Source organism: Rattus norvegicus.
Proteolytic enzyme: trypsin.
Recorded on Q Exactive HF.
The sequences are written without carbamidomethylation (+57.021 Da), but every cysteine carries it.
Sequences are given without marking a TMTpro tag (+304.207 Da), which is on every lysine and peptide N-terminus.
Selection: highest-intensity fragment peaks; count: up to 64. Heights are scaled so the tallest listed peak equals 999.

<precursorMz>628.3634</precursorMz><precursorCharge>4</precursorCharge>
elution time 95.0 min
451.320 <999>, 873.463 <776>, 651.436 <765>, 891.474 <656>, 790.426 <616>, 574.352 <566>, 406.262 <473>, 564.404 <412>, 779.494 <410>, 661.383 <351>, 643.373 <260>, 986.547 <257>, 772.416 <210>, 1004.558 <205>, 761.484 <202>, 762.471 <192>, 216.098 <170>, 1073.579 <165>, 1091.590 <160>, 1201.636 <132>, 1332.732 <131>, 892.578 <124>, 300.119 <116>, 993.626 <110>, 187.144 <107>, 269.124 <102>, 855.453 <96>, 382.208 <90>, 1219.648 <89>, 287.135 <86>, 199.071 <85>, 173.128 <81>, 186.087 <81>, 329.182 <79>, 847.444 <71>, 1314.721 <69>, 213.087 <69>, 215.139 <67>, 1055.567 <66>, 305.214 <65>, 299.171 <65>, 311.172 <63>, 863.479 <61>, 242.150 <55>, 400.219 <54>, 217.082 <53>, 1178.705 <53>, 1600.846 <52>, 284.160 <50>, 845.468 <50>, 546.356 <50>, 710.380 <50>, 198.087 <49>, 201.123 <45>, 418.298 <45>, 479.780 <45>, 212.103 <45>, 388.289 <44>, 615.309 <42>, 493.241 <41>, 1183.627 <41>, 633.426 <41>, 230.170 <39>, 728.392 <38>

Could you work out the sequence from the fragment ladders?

Precursor (4+) at m/z 628.3634: neutral mass 2509.424 Da.

Starting from water plus a proton (19.018), the y series reads from the C-terminus:
y1 451.320: +432.302 = K(+304.21)
y2 564.404: +113.084 = L/I
y3 651.436: +87.032 = S
y4 779.494: +128.058 = Q
y5 892.578: +113.084 = L/I
y6 993.626: +101.048 = T
y8 1178.705: +185.079 = possibly A + N, or G + Q
Last y -> MH+ (whole peptide): 1331.73 = an unassigned stretch

b series, reading in from the N-terminus, initial value a proton (1.007):
b1 406.262: +405.255 = T with the terminal +304.21
b3 574.352: +168.090 = possibly A + P
b4 661.383: +87.031 = S
b5 790.426: +129.043 = E
b6 891.474: +101.048 = T
b7 1004.558: +113.084 = L/I
b8 1091.590: +87.032 = S
b9 1219.648: +128.058 = Q
b10 1332.732: +113.084 = L/I

Result: T<gap 168.090>SETLSQL<gap 185.079>TLQSLK, incomplete where a mass is shown. L is written for L/I.

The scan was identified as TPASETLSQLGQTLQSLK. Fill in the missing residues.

Gap 168.090 -> PA (168.090)
Gap 185.079 -> GQ (185.080)
The peptide's calculated mass is 2509.425 Da.

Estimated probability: 0.99
Fragment ions: internal LS-CO at 173.128, internal GQ at 186.087, internal TL-CO at 187.144, internal SQ-H2O at 198.087, internal SE-H2O at 199.071, internal LS at 201.123, internal TL at 215.139, internal SQ at 216.098, internal SE at 217.082, internal QL at 242.150, internal GQT-H2O at 269.124, internal GQT at 287.135, internal QLG at 299.171, cleaved tag at 305.214, internal LSQ-H2O at 311.172, internal LSQ at 329.182, internal LGQT at 400.219, b1 at 406.262, y1 at 451.320, a3 at 546.356, y2 at 564.404, b3 at 574.352, y3-H2O at 633.426, b4-H2O at 643.373, y3 at 651.436, b4 at 661.383, y4-H2O at 761.484, y4-NH3 at 762.471, b5-H2O at 772.416, y4 at 779.494, b5 at 790.426, a6 at 863.479, b6-H2O at 873.463, b6 at 891.474, y5 at 892.578, b7-H2O at 986.547, y6 at 993.626, b7 at 1004.558, b8-H2O at 1073.579, b8 at 1091.590, y8 at 1178.705, b9-H2O at 1201.636, b9 at 1219.648, b10-H2O at 1314.721, b10 at 1332.732, b13-H2O at 1600.846